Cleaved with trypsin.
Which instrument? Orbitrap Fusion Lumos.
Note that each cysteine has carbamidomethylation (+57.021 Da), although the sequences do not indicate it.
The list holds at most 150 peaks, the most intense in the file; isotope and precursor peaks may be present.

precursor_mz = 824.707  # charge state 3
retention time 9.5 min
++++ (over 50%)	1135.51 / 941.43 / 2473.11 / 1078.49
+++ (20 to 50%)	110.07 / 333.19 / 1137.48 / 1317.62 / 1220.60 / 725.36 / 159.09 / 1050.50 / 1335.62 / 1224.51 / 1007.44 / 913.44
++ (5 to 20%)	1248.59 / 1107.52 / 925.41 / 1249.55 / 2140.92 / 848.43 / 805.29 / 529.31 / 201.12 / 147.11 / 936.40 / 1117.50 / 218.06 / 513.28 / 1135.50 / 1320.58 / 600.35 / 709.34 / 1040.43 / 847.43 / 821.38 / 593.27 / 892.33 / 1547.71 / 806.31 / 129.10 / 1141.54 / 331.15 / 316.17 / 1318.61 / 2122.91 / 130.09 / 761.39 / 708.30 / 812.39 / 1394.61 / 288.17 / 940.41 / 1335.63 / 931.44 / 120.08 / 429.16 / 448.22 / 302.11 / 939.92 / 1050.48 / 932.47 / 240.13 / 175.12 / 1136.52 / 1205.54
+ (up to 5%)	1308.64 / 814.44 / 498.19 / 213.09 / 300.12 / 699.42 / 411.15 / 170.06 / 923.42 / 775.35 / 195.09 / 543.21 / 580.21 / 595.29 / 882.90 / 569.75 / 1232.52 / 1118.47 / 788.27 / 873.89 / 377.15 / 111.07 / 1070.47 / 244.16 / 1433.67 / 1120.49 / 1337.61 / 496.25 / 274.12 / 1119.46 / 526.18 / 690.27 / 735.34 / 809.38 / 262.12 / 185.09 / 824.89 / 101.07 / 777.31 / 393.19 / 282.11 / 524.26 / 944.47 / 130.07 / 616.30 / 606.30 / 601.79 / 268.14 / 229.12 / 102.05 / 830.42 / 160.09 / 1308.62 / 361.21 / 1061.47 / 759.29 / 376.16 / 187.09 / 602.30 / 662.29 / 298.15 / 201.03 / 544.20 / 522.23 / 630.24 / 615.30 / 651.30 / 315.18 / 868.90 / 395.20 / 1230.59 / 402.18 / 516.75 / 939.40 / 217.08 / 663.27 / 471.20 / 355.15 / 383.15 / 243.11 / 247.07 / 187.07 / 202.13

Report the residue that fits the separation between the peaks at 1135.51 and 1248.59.
The match is leucine or isoleucine (L/I): gap 113.08, residue mass 113.08.

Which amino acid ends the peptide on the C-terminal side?
That is lysine (K).

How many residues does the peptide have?
21 residues long.

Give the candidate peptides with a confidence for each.
DIQRPDSEHGLSPDSENFDWK (0.99)

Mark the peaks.
b_10 1135.51, b_8 941.43, b_9 1078.49, Imm-H 110.07, y_2 333.19, y_9 1137.48, b_12-H2O 1317.62, a_11 1220.60, b_6 725.36, Imm-W 159.09, a_9 1050.50, y_10 1224.51, a_8 913.44, b_11 1248.59, a_10 1107.52, y_7 925.41, a_2 201.12, y_1 147.11, b_10-H2O 1117.50, b_4 513.28, y_11-NH3 1320.58, y_5 709.34, y_8 1040.43, b_14 1547.71, y_1-H2O 129.10, y_2-NH3 316.17, b_12-H2O iso1 1318.61, b_19-NH3 2122.91, y_1-NH3 130.09, b_7 812.39, y_12 1394.61, b_12 1335.63, Imm-F 120.08, internal-PDSE 429.16, y_3 448.22, internal-DW 302.11, b_10 iso1 1136.52, internal-PD 213.09, internal-PDS 300.12, b_8-H2O 923.42, internal-HG 195.09, y_4 595.29, b_10-NH3 1118.47, b_16-NH3^2 873.89, internal-NFD 377.15, Imm-H iso1 111.07, b_19^2 1070.47, y_11 1337.61, b_4-NH3 496.25, internal-DW-CO 274.12, internal-PDSENF 690.27, internal-NF 262.12, internal-SP 185.09, Imm-Q 101.07, internal-PDS-H2O 282.11, b_11-NH3^2 616.30, b_2 229.12, Imm-E 102.05, Imm-W iso1 160.09, b_9-NH3 1061.47, y_2-H2O 315.18, internal-HGLS 395.20, b_11-H2O 1230.59, internal-SE 217.08, a_2 iso1 202.13

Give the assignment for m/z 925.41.
The m/z 925.41 peak is y_7, meaning the last 7 residues (SENFDWK), charge 1+.